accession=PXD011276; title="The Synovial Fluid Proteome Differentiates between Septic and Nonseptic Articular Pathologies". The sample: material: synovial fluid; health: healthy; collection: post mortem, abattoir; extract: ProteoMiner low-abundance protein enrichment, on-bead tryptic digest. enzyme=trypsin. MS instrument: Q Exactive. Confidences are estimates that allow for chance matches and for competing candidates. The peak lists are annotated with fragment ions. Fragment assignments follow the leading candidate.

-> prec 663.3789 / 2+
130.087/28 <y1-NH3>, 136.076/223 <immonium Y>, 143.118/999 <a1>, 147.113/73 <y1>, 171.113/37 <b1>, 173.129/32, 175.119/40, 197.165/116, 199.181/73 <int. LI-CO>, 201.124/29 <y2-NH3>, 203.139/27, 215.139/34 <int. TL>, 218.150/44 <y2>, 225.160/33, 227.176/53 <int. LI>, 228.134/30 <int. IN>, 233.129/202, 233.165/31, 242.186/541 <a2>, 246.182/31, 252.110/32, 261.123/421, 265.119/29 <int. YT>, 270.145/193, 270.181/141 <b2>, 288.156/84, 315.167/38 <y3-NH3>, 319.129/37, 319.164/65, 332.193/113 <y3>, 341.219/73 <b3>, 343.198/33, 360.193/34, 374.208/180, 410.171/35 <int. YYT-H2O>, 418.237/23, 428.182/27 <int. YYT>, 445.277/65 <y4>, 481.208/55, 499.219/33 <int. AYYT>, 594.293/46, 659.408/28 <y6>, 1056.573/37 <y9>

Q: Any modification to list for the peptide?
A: The answer is yes: carbamidomethylation on the N-terminus.

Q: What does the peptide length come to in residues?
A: Its length is 11 residues.

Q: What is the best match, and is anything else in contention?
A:
#1 [+57.0215]-LVAYYTLINAK - very likely

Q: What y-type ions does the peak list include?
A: y1, y2, y3, y4, y6 and y9.

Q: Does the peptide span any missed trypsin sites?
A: The peptide contains none.